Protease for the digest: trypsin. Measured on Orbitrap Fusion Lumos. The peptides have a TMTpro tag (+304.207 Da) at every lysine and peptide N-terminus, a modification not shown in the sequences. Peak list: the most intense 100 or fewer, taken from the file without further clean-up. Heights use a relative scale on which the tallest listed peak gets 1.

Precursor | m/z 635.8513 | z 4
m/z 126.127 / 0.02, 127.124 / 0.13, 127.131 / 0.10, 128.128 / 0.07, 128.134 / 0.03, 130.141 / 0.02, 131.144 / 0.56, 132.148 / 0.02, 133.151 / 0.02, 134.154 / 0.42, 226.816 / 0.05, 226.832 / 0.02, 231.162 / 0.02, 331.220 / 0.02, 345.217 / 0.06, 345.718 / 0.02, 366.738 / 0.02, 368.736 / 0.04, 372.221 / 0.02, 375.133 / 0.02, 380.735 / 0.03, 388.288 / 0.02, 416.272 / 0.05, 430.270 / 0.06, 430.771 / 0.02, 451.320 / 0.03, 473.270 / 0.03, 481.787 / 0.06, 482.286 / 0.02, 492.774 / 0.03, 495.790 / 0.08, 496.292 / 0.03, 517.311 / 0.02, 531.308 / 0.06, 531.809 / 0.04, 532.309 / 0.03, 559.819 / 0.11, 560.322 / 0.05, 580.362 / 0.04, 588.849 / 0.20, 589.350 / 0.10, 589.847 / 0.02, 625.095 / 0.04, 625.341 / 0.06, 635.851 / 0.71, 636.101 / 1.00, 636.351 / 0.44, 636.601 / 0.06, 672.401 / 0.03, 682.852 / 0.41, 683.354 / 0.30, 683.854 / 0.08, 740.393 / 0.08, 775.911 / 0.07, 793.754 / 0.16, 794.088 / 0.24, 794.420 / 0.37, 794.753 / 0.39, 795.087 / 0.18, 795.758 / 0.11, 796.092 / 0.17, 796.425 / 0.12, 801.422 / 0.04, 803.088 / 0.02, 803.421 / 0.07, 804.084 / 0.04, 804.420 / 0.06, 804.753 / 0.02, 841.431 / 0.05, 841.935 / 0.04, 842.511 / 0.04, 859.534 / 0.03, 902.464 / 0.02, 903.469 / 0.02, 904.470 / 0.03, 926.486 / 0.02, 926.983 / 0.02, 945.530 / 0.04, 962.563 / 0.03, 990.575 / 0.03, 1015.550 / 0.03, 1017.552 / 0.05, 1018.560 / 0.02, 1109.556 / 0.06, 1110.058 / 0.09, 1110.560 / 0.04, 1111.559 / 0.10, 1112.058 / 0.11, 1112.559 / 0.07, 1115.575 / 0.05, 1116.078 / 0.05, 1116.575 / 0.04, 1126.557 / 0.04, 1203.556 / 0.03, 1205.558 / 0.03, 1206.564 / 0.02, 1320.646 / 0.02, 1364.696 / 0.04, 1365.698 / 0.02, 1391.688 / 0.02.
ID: RVEAVMAGMDITPEREK (secure)
Calculated mass: 2539.3748 Da; Bonds covered: 13 of 16; Residues whose order the peaks leave open: V2-E3, I11-T12, P13-E14
Identified fragments:
451.320 y1
580.362 y2
368.736 y3++
962.563 y5
481.787 y5++
588.849 y7++
740.393 y10++
775.911 y11++
841.431 y12++
926.486 y14++
231.162 b1++
345.217 b3++
380.735 b4++
859.534 b5
430.270 b5++
990.575 b6
495.790 b6++
531.308 b7++
559.819 b8++
625.341 b9++
1364.696 b10
682.852 b10++
945.530 y5-NH3
473.270 y5-NH3++
672.401 b3-NH3
372.221 b4-NH3++
842.511 b5-NH3
635.851 p++++
375.133 AGMD internal
126.127 reporter ion
127.124 reporter ion
127.131 reporter ion
128.128 reporter ion
128.134 reporter ion
130.141 reporter ion
131.144 reporter ion
132.148 reporter ion
133.151 reporter ion
134.154 reporter ion
345.718 b3++ isotope
430.771 b5++ isotope
482.286 y5++ isotope
496.292 b6++ isotope
531.809 b7++ isotope
532.309 b7++ 2nd isotope
560.322 b8++ isotope
589.350 y7++ isotope
589.847 y7++ 2nd isotope
636.101 p++++ isotope
636.351 p++++ 2nd isotope
636.601 p++++ 3rd isotope
683.354 b10++ isotope
683.854 b10++ 2nd isotope
841.935 y12++ isotope
926.983 y14++ isotope
1365.698 b10 isotope